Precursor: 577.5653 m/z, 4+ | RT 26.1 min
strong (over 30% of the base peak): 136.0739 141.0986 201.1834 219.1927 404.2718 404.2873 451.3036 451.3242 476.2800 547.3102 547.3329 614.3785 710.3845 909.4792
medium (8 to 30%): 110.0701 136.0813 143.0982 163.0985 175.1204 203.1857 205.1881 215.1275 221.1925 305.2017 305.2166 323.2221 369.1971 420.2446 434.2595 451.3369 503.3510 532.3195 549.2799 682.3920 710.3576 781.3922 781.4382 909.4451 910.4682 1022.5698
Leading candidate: (+304.21)-GNAYAQIAIGTDDVYK(+304.21) - 90%
Mods: an iTRAQ 8-plex tag on the N-terminus and an iTRAQ 8-plex tag on K16
Chemical formula: C89[13C]14H163N25[15N]2O32
Precursor mass error: -2.0 ppm
Backbone bonds with an ion: 7 of 15
Neutral mass: 2306.232 Da
Order taken from the database: G1-N2, A5-Q6, A8-V14
Fragment ions: 136.07 [immonium Y], 305.22 [tag ion], 451.32 [y1], 476.28 [b2], 547.31 [b3], 614.38 [y2], 682.39 [a4], 710.38 [b4], 909.48 [b6], 1022.57 [b7]

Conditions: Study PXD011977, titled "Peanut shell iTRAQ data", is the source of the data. The specimen is from Arachis hypogaea. Sample conditions: run type: fraction series; material: shell; extract: high-pH reversed-phase peptide fraction; itraq channels: mixed treatment conditions. Digestion of the proteins employed trypsin. Instrument | TripleTOF 5600.